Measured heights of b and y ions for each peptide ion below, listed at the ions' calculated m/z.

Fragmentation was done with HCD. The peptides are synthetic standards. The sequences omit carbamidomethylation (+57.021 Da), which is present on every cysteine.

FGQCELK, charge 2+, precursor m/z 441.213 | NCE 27
```text
147.113;22 y1
205.097;22 b2
260.197;16 y2
333.156;5 b3
339.168;8 y5++
367.679;3 y6++
389.239;4 y3
493.186;2 b4
549.270;25 y4
622.229;4 b5
677.329;28 y5
734.350;100 y6
```

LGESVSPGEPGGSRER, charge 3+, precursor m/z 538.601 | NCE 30
```text
171.113;14 b2
175.119;5 y1
300.155;8 b3
379.699;14 y7++
387.187;6 b4
472.731;8 y9++
486.256;2 b5
521.257;63 y10++
564.773;100 y11++
573.288;2 b6
614.307;28 y12++
657.823;59 y13++
661.338;3 y6
722.345;20 y14++
750.856;55 y15++
758.390;6 y7
```

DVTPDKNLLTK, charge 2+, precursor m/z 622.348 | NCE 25
```text
147.113;10 y1
215.103;45 b2
248.160;23 y2
316.150;34 b3
361.245;4 y3
416.250;1 y7++
442.230;1 b8++
464.777;88 y8++
474.329;1 y4
515.301;100 y9++
528.230;1 b5
549.295;3 b10++
564.835;25 y10++
588.372;4 y5
716.466;9 y6
770.368;1 b7
831.493;4 y7
883.452;10 b8
928.546;94 y8
996.536;12 b9
1029.594;18 y9
1097.584;6 b10
```

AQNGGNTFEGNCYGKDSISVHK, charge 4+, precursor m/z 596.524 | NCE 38
```text
147.113;45 y1
200.103;70 b2
284.172;100 y2
314.146;8 b3
371.167;6 b4
383.240;11 y3
457.259;8 y8++
470.272;46 y4
542.232;17 b6
567.301;7 y10++
583.356;6 y5
643.279;25 b7
647.316;21 y11++
670.388;25 y6
704.338;13 y12++
732.849;64 y13++
785.415;43 y7
797.370;53 y14++
870.904;13 y15++
913.510;9 y8
921.428;7 y16++
970.532;36 y9
1133.595;18 y10
1293.626;10 y11
```

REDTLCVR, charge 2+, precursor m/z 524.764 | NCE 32
```text
175.119;77 y1
274.187;10 y2
286.151;12 b2
308.158;6 b5++
388.174;7 b6++
401.178;91 b3
434.218;6 y3
502.226;16 b4
547.302;10 y4
615.310;46 b5
648.350;100 y5
763.377;30 y6
775.340;47 b6
874.409;28 b7
892.419;41 y7
```

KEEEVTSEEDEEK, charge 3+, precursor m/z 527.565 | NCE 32
```text
147.113;20 y1
258.145;37 b2
276.155;32 y2
358.677;19 b6++
387.187;30 b3
389.659;1 y6++
405.198;16 y3
433.175;9 y7++
483.699;5 y8++
516.230;87 b4
520.225;45 y4
615.298;93 b5
649.268;87 y5
716.346;17 b6
778.310;61 y6
803.378;8 b7
865.342;100 y7
932.421;6 b8
966.390;24 y8
```

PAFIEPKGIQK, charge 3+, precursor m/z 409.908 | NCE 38
```text
147.113;59 y1
169.097;100 b2
275.171;12 y2
316.166;58 b3
335.716;9 y6++
388.255;8 y3
429.250;13 b4
445.277;45 y4
573.372;20 y5
670.425;49 y6
```

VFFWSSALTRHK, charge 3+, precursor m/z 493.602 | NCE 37
```text
147.113;13 y1
247.144;26 b2
284.172;10 y2
327.706;1 y5++
363.224;3 y6++
394.213;1 b3
406.741;6 y7++
440.273;7 y3
450.257;11 y8++
541.320;23 y4
543.296;15 y9++
616.830;8 y10++
654.405;22 y5
690.365;2 y11++
725.442;25 y6
812.474;42 y7
899.506;100 y8
1085.585;17 y9
```